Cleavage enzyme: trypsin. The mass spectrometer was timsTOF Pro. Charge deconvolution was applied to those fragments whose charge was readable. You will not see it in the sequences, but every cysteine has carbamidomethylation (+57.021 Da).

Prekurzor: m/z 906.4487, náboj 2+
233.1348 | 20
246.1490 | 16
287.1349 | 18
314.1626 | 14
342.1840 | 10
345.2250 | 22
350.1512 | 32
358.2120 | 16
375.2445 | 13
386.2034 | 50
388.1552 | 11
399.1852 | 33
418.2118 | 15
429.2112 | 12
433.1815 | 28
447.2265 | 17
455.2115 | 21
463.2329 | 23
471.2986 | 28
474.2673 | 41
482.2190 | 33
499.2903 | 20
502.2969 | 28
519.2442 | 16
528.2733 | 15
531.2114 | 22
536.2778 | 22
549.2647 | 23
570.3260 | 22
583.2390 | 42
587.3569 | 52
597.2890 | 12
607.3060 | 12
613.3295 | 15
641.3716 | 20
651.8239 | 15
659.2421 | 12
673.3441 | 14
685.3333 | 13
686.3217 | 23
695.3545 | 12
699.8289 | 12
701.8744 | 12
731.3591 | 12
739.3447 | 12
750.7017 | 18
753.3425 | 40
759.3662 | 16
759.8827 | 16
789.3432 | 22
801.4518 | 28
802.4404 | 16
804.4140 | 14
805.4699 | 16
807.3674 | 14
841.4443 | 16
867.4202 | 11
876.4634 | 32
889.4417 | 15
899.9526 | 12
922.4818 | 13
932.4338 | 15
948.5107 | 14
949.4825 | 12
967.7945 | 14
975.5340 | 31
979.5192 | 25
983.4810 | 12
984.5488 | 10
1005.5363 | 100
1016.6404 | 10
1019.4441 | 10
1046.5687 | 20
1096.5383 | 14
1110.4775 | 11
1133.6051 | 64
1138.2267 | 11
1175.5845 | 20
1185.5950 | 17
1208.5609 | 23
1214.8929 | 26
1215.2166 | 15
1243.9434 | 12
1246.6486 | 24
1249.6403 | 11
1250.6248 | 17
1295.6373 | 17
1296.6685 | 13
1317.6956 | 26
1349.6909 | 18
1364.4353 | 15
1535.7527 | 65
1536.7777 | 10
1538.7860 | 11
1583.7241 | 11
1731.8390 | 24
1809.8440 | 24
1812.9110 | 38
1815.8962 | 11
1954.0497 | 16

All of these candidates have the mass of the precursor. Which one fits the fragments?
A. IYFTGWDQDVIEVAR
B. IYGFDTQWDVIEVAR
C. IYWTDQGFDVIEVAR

IYWTDQGFDVIEVAR, listed as C. Tally of matched b and y ions: 5 for A, 5 for B and 11 for C.

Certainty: 0.99
Ion assignments:
m/z 345.2250: y3
m/z 463.2329: b3
m/z 474.2673: y4
m/z 570.3260: y5-NH3
m/z 587.3569: y5
m/z 759.3662: y13-H2O++
m/z 789.3432: b6-H2O
m/z 801.4518: y7
m/z 807.3674: b6
m/z 948.5107: y8
m/z 1005.5363: y9
m/z 1133.6051: y10
m/z 1349.6909: y12
m/z 1535.7527: y13